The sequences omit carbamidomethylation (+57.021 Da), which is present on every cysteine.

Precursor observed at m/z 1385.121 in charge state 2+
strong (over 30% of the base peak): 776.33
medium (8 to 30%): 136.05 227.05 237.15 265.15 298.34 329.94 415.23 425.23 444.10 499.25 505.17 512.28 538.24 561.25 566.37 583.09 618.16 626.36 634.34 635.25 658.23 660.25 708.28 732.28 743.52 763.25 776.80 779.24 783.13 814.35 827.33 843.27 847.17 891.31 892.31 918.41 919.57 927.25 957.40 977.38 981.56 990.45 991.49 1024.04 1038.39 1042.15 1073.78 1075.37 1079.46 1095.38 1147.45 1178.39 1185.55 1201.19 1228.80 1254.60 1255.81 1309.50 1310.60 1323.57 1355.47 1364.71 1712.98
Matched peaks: 561.25 = y5, 618.16 = y6, 776.33 = y8, 891.31 = y9, 1309.50 = y13, 566.37 = b5, 1095.38 = b10, 298.34 = b3-H2O, 635.25 = b6-H2O, 732.28 = b7-H2O, 538.24 = a5, 990.45 = y10 or b9-H2O, 136.05 = Y immonium
Putative IDs: {"LTTYSSPEESMYAYGVVDGTGGGNWK": 0.90}
Mods: none | Elemental formula: C122H177N29O43S | Calculated mass: 2768.2276 Da | Cleavages seen: 7 of 25 | Source protein: Beta-ketoacyl synthase (Tery_3819, Q10Y11) | Protein's organism: Trichodesmium erythraeum | Neutral mass: 2768.227 Da | Order taken from the database: L1-S5, S6-S10, M11-A13, Y14-V17, G19-T20, G22-K26

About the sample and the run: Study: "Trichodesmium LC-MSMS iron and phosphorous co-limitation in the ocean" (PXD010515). Sample source (organism): Trichodesmium erythraeum IMS101. enzyme=trypsin. What were the spectra measured on? Orbitrap Fusion. Fragment m/z values are accurate only to about 0.5.